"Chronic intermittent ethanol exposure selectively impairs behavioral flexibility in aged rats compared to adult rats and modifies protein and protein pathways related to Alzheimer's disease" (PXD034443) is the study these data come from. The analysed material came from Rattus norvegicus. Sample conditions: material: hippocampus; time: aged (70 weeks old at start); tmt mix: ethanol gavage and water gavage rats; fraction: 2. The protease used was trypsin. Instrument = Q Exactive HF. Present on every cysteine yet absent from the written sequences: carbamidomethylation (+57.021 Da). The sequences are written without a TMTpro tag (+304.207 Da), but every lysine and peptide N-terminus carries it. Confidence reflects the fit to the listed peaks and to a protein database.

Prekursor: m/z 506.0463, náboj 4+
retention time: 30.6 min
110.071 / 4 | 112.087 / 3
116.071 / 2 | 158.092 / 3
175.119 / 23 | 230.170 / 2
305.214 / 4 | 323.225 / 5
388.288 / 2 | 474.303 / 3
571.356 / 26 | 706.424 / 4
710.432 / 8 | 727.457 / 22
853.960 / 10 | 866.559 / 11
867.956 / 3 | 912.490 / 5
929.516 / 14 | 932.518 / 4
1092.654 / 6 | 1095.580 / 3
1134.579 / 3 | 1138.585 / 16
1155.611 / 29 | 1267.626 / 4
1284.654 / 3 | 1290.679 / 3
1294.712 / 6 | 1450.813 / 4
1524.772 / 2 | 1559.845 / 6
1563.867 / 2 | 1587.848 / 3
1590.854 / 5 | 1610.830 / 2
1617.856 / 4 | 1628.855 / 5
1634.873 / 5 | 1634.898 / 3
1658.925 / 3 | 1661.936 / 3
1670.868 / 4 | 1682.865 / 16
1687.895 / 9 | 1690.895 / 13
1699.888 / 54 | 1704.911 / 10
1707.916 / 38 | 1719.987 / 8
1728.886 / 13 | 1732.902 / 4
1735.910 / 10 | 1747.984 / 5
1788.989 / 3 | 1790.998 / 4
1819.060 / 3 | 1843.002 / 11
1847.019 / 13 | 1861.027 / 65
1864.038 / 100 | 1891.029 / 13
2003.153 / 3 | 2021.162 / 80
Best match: KEPESDRPSLVR
Est. probability: 99%
Runners-up: none found
PTMs: only the fixed ones; Molecular formula: C75[13C]14H151N21[15N]4O27; Precursor mass error: -0.1 ppm; Intensity explained: 38%; Cleavages seen: 9 of 11; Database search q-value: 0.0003; Species: Rattus norvegicus; Order taken from the database: P3-E4, S5-D6
Fragment assignments: 2021.162 is parent | 1155.611 is y10 | 571.356 is y5 | 175.119 is y1 | 727.457 is y6 | 1138.585 is y10-NH3 | 929.516 is y8 | 866.559 is b2 | 710.432 is y6-NH3 | 1719.987 is a10 | 1294.712 is b6 | 1092.654 is b4 | 1747.984 is b10 | 912.490 is y8-NH3 | 1267.626 is y11-NH3 | 1450.813 is b7 | 305.214 is cleaved tag | 1284.654 is y11 | 474.303 is y4 | 1634.898 is b9 | 112.087 is immonium R-NH3 | 158.092 is y1-NH3